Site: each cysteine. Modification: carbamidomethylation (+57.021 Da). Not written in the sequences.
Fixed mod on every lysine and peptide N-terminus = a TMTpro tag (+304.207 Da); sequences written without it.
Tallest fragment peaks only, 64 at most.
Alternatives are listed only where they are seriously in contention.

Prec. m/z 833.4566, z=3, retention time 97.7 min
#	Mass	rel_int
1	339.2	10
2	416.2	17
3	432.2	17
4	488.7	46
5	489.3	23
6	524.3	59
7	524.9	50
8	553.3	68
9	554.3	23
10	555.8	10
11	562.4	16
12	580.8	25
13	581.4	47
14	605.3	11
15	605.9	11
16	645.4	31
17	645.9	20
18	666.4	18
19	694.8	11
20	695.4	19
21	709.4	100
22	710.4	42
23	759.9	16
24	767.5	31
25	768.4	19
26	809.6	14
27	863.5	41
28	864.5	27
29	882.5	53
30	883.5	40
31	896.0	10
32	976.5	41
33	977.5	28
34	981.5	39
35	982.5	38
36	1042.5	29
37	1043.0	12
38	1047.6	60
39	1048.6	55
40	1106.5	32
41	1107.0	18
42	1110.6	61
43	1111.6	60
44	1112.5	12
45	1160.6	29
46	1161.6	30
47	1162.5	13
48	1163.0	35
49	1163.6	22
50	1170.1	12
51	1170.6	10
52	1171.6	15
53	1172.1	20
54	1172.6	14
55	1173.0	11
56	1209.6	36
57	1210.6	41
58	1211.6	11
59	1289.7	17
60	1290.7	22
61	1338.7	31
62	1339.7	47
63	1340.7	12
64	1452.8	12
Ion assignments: y3 (416.2), b5++ (432.2), y4 (553.3), y4 iso1 (554.3), y9++ (555.8), b2 (562.4), b8++ (580.8), y10++ (605.3), b9++ (645.4), y5 (666.4), b10++ (694.8), b3 (709.4), b3 iso1 (710.4), y6 (767.5), y6 iso1 (768.4), b5 (863.5), y7 (882.5), b6 (976.5), b6 iso1 (977.5), y8 (981.5), b16++ (1042.5), b7 (1047.6), b17++ (1106.5), y9 (1110.6), b8 (1160.6), b18++ (1163.0), y10 (1209.6), b9 (1289.7), y11 (1338.7)
Leading candidate: EQFPGLAIEVEVDTLHQLR
Confidence: secure
PTMs: only the fixed ones; Error: -0.9 ppm; Matched intensity: 53%; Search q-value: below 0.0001; From protein: Nicotinate-nucleotide pyrophosphorylase [carboxylating] (KY5_4479, A0A291QDC1); Protein's organism: Streptomyces formicae

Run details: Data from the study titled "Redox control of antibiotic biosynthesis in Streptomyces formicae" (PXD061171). Taxonomy: Streptomyces formicae. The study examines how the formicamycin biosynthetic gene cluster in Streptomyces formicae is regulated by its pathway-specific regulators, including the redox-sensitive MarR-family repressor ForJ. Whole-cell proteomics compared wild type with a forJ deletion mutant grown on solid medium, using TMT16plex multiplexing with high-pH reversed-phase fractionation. Recorded for this sample: material: whole-cell biomass; medium: SFM agar; time: 5 days growth. The protease used was trypsin. These are CID spectra acquired on Orbitrap Eclipse. The fragment scans are low resolution (about ±0.5 m/z).